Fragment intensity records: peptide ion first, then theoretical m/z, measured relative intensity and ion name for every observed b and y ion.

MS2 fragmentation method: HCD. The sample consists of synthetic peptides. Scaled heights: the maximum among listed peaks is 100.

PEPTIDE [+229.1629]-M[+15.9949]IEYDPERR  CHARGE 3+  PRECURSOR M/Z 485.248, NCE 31
'166.114' '10' <y2^2+>
'175.119' '4' <y1>
'279.161' '100' <y4^2+>
'331.220' '1' <y2>
'377.206' '1' <b1>
'418.206' '6' <y6^2+>
'490.290' '2' <b2>
'557.315' '2' <y4>
'619.332' '3' <b3>
'897.423' '9' <b5>

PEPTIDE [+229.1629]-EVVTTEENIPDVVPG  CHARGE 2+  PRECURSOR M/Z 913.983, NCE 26
'173.092' '82' <y2>
'272.160' '15' <y3>
'458.281' '2' <b2>
'557.350' '7' <b3>
'583.309' '10' <y6>
'658.397' '6' <b4>
'759.445' '8' <b5>
'888.488' '12' <b6>
'1017.530' '9' <b7>
'1131.573' '32' <b8>
'1244.657' '100' <b9>
'1456.737' '4' <b11>
'1555.805' '6' <b12>
'1654.874' '12' <b13>

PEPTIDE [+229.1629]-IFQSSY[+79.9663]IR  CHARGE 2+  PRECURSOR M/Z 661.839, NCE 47
'175.119' '100' <y1>
'288.203' '12' <y2>
'343.254' '62' <b1>
'490.323' '31' <b2>
'618.265' '7' <y4>
'618.381' '19' <b3>
'705.297' '9' <y5>
'705.413' '12' <b4>
'792.445' '10' <b5>
'980.424' '5' <y7>

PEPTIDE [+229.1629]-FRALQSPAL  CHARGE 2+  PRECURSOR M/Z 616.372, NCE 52
'132.102' '38' <y1>
'203.139' '41' <y2>
'300.192' '44' <y3>
'359.234' '22' <b4^2+>
'377.239' '100' <b1>
'387.224' '9' <y4>
'423.263' '34' <b5^2+>
'466.779' '6' <b6^2+>
'515.306' '22' <b7^2+>
'533.340' '56' <b2>
'604.377' '22' <b3>
'628.366' '3' <y6>
'717.461' '41' <b4>
'845.519' '16' <b5>

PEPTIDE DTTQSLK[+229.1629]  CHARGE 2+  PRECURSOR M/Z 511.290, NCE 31
'217.082' '10' <b2>
'376.276' '81' <y1>
'489.360' '49' <y2>
'533.220' '8' <b5>
'576.392' '100' <y3>
'704.450' '18' <y4>
'805.498' '8' <y5>

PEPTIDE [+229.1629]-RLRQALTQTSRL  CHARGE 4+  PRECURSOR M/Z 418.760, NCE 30
'238.645' '2' <y4^2+>
'261.843' '9' <b4^3+>
'285.522' '23' <b5^3+>
'323.217' '30' <b6^3+>
'328.232' '2' <b3^2+>
'356.900' '33' <b7^3+>
'375.235' '49' <y3>
'399.586' '49' <b8^3+>
'427.780' '14' <b5^2+>
'433.268' '5' <b9^3+>
'476.283' '100' <y4>
'484.322' '23' <b6^2+>
'534.846' '28' <b7^2+>
'598.875' '12' <b8^2+>
'604.341' '37' <y5>
'705.389' '16' <y6>

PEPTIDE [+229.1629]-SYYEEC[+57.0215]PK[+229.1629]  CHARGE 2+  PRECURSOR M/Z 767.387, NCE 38
'317.202' '50' <b1>
'376.276' '20' <y1>
'473.328' '100' <y2>
'480.266' '36' <b2>
'633.359' '31' <y3>
'643.329' '22' <b3>
'762.402' '19' <y4>
'772.371' '33' <b4>
'891.444' '13' <y5>
'901.414' '29' <b5>
'1054.508' '11' <y6>
'1061.445' '19' <b6>
'1217.571' '6' <y7>

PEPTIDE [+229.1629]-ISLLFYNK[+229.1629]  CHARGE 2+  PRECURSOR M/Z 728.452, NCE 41
'343.254' '66' <b1>
'376.276' '44' <y1>
'430.286' '100' <b2>
'490.319' '42' <y2>
'543.370' '81' <b3>
'653.382' '37' <y3>
'656.454' '62' <b4>
'800.450' '30' <y4>
'803.523' '25' <b5>
'913.534' '13' <y5>
'966.586' '6' <b6>
'1026.619' '4' <y6>
'1080.629' '3' <b7>
'1113.651' '12' <y7>

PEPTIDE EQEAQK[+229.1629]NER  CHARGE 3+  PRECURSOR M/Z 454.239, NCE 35
'175.119' '14' <y1>
'258.108' '2' <b2>
'304.162' '6' <y2>
'388.235' '40' <y4^2+>
'418.204' '22' <y3>
'452.264' '48' <y5^2+>
'487.783' '71' <y6^2+>
'529.277' '1' <b7^2+>
'552.304' '100' <y7^2+>
'616.333' '13' <y8^2+>

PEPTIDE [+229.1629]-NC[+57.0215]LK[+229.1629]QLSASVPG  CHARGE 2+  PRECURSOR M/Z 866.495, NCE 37
'173.092' '25' <y2>
'272.160' '1' <y3>
'344.213' '4' <b1>
'504.244' '5' <b2>
'608.368' '26' <b6^2+>
'617.328' '5' <b3>
'651.884' '51' <b7^2+>
'687.402' '51' <b8^2+>
'730.918' '100' <b9^2+>
'780.453' '11' <b10^2+>
'974.586' '6' <b4>
'1102.644' '7' <b5>
'1115.662' '1' <y9>
'1215.728' '5' <b6>
'1302.760' '7' <b7>
'1373.797' '6' <b8>
'1460.830' '7' <b9>
'1559.898' '1' <b10>

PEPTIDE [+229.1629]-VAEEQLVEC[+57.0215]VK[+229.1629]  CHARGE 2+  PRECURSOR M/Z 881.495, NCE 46
'329.239' '99' <b1>
'376.276' '56' <y1>
'400.276' '60' <b2>
'475.344' '20' <y2>
'529.318' '75' <b3>
'635.375' '25' <y3>
'658.361' '76' <b4>
'764.417' '15' <y4>
'786.419' '100' <b5>
'863.486' '8' <y5>
'899.504' '32' <b6>
'976.570' '4' <y6>
'998.572' '8' <b7>
'1104.628' '2' <y7>
'1127.615' '5' <b8>

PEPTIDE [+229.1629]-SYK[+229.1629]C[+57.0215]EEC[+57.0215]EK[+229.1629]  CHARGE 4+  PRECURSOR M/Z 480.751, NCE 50
'376.276' '100' <y1>
'419.265' '48' <b3^2+>
'480.266' '50' <b2>
'499.281' '7' <b4^2+>
'505.318' '48' <y2>
'563.802' '5' <b5^2+>
'665.349' '25' <y3>
'794.392' '4' <y4>

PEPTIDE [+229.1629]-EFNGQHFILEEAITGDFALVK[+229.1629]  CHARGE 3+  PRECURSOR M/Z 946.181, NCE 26
'376.276' '32' <y1>
'471.735' '16' <b6^2+>
'475.344' '19' <y2>
'545.269' '26' <b7^2+>
'588.428' '13' <y3>
'601.811' '32' <b8^2+>
'658.353' '15' <b9^2+>
'659.465' '13' <y4>
'722.875' '23' <b10^2+>
'787.396' '46' <b11^2+>
'806.534' '12' <y5>
'822.915' '100' <b12^2+>
'879.457' '28' <b13^2+>
'929.980' '22' <b14^2+>
'978.582' '30' <y7>
'1016.005' '12' <b16^2+>
'1079.630' '35' <y8>
'1089.531' '10' <b7>
'1125.057' '15' <b18^2+>
'1181.599' '6' <b19^2+>
'1192.714' '11' <y9>